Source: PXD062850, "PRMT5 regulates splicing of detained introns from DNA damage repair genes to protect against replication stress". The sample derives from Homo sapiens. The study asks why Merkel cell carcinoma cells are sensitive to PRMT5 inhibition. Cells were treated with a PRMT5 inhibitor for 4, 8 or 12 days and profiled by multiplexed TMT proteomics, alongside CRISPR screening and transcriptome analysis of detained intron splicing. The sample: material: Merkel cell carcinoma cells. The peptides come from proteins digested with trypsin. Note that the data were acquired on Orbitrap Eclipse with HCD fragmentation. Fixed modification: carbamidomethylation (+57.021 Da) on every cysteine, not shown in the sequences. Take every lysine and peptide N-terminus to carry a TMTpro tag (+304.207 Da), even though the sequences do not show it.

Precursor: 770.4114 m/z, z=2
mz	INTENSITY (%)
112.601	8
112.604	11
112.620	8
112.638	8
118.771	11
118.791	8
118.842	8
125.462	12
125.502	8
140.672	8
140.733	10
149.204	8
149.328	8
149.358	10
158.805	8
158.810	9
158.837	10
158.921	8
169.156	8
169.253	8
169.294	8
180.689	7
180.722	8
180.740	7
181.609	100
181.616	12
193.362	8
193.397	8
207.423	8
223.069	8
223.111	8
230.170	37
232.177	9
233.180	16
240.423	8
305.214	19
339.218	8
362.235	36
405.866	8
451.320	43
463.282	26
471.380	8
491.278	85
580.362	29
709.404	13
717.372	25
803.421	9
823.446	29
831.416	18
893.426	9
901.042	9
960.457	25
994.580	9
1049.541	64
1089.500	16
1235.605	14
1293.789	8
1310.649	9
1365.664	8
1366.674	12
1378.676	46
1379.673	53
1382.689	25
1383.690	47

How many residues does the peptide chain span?
A total of 8 residues.

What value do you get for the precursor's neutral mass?
That works out to 1538.808 Da: (m/z − 1.00728) × 2.

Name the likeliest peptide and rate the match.
GEPENEEK (very high)

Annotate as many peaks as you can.
* 305.21 = tag ion
* 362.24 = b_1
* 451.32 = y_1
* 463.28 = a_2
* 491.28 = b_2
* 580.36 = y_2
* 709.40 = y_3
* 717.37 = b_4
* 803.42 = a_5
* 823.45 = y_4
* 831.42 = b_5
* 960.46 = b_6
* 1049.54 = y_6
* 1089.50 = b_7

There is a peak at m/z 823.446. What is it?
The peak at m/z 823.446 belongs to y_4, i.e. the last 4 residues (NEEK), charge 1+.